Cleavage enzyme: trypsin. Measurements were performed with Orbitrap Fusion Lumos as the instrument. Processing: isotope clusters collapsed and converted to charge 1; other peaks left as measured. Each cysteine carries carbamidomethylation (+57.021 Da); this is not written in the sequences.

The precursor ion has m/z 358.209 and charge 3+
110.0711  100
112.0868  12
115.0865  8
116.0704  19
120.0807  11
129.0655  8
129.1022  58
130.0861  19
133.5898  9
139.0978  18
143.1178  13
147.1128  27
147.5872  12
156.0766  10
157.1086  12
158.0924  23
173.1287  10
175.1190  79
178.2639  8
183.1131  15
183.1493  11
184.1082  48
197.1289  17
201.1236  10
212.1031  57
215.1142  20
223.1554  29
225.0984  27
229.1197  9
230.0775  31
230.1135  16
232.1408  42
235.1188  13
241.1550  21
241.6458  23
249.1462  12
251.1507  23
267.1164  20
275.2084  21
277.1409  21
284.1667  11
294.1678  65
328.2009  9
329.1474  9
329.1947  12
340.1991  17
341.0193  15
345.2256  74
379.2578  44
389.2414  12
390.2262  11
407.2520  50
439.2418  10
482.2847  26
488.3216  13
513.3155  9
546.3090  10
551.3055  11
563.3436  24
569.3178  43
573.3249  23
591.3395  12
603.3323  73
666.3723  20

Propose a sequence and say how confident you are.
RHLPSHIGR
Confidence in the match: confident

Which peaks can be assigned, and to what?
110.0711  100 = imm. H
112.0868  12 = imm. R-NH3
115.0865  8 = n/a
116.0704  19 = n/a
120.0807  11 = n/a
129.0655  8 = n/a
129.1022  58 = n/a
130.0861  19 = n/a
133.5898  9 = n/a
139.0978  18 = n/a
143.1178  13 = n/a
147.1128  27 = n/a
147.5872  12 = b(2)²⁺
156.0766  10 = n/a
157.1086  12 = y(1)-H2O
158.0924  23 = y(1)-NH3
173.1287  10 = n/a
175.1190  79 = y(1)
178.2639  8 = n/a
183.1131  15 = n/a
183.1493  11 = n/a
184.1082  48 = n/a
197.1289  17 = n/a
201.1236  10 = n/a
212.1031  57 = n/a
215.1142  20 = y(2)-NH3
223.1554  29 = int HL-CO
225.0984  27 = int SH
229.1197  9 = n/a
230.0775  31 = n/a
230.1135  16 = n/a
232.1408  42 = y(2)
235.1188  13 = n/a
241.1550  21 = n/a
241.6458  23 = y(4)²⁺
249.1462  12 = n/a
251.1507  23 = int HL
267.1164  20 = n/a
275.2084  21 = n/a
277.1409  21 = b(2)-NH3
284.1667  11 = n/a
294.1678  65 = b(2)
328.2009  9 = y(3)-NH3
329.1474  9 = n/a
329.1947  12 = n/a
340.1991  17 = n/a
341.0193  15 = n/a
345.2256  74 = y(3)
379.2578  44 = a(3)
389.2414  12 = b(3)-H2O
390.2262  11 = y(7)²⁺
407.2520  50 = b(3)
439.2418  10 = n/a
482.2847  26 = y(4)
488.3216  13 = n/a
513.3155  9 = n/a
546.3090  10 = n/a
551.3055  11 = y(5)-H2O
563.3436  24 = a(5)
569.3178  43 = y(5)
573.3249  23 = b(5)-H2O
591.3395  12 = b(5)
603.3323  73 = n/a
666.3723  20 = y(6)

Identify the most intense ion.
m/z 110.0711 is assigned as imm. H, that is, the immonium ion of histidine.

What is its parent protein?
Ribosomal L1 domain-containing protein 1 (Rsl1d1, Q8BVY0), residues 162 to 170.